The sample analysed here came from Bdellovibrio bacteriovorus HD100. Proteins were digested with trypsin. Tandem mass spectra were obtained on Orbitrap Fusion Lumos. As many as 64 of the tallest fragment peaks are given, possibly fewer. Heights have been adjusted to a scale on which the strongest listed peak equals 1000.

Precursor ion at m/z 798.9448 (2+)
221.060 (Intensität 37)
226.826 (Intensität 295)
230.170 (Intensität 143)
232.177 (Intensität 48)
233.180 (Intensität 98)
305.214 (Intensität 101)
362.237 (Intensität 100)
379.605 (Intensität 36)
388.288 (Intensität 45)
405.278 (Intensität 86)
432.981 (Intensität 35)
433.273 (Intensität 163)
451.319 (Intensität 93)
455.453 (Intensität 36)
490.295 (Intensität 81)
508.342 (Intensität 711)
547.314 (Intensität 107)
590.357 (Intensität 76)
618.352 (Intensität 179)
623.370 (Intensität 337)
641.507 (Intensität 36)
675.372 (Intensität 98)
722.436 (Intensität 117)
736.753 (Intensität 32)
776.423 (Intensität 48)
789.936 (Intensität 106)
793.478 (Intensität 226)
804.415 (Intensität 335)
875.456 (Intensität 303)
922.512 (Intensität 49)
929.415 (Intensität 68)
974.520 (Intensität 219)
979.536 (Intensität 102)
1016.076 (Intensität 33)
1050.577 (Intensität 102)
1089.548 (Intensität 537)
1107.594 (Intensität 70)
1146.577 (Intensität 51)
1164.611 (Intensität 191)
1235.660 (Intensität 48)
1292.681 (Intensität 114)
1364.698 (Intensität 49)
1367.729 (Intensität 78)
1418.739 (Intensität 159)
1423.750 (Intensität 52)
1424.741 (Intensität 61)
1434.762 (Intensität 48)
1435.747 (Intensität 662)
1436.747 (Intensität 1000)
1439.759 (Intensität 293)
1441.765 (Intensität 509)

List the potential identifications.
(tmtpro)-GAGGAGEAVDGK(tmtpro)
Confidence in the match: 99%

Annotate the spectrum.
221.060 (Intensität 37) unknown
226.826 (Intensität 295) unknown
230.170 (Intensität 143) unknown
232.177 (Intensität 48) unknown
233.180 (Intensität 98) unknown
305.214 (Intensität 101) tag ion
362.237 (Intensität 100) b1+
379.605 (Intensität 36) unknown
388.288 (Intensität 45) unknown
405.278 (Intensität 86) a2+
432.981 (Intensität 35) unknown
433.273 (Intensität 163) b2+
451.319 (Intensität 93) y1+
455.453 (Intensität 36) unknown
490.295 (Intensität 81) b3+
508.342 (Intensität 711) y2+
547.314 (Intensität 107) b4+
590.357 (Intensität 76) a5+
618.352 (Intensität 179) b5+
623.370 (Intensität 337) y3+
641.507 (Intensität 36) unknown
675.372 (Intensität 98) b6+
722.436 (Intensität 117) y4+
736.753 (Intensität 32) unknown
776.423 (Intensität 48) a7+
789.936 (Intensität 106) precursor-H2O++
793.478 (Intensität 226) y5+
804.415 (Intensität 335) b7+
875.456 (Intensität 303) b8+
922.512 (Intensität 49) y6+
929.415 (Intensität 68) unknown
974.520 (Intensität 219) b9+
979.536 (Intensität 102) y7+
1016.076 (Intensität 33) unknown
1050.577 (Intensität 102) y8+
1089.548 (Intensität 537) b10+
1107.594 (Intensität 70) y9+
1146.577 (Intensität 51) b11+
1164.611 (Intensität 191) y10+
1235.660 (Intensität 48) y11+
1292.681 (Intensität 114) unknown
1364.698 (Intensität 49) unknown
1367.729 (Intensität 78) unknown
1418.739 (Intensität 159) unknown
1423.750 (Intensität 52) unknown
1424.741 (Intensität 61) unknown
1434.762 (Intensität 48) unknown
1435.747 (Intensität 662) unknown
1436.747 (Intensität 1000) unknown
1439.759 (Intensität 293) unknown
1441.765 (Intensität 509) unknown

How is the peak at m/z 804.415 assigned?
Ion b7+ is the peak at m/z 804.415: the first 7 residues (GAGGAGE), charge 1+.

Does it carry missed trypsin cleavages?
Zero.

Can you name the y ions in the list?
y1, y2, y3, y4, y5, y6, y7, y8, y9, y10 and y11.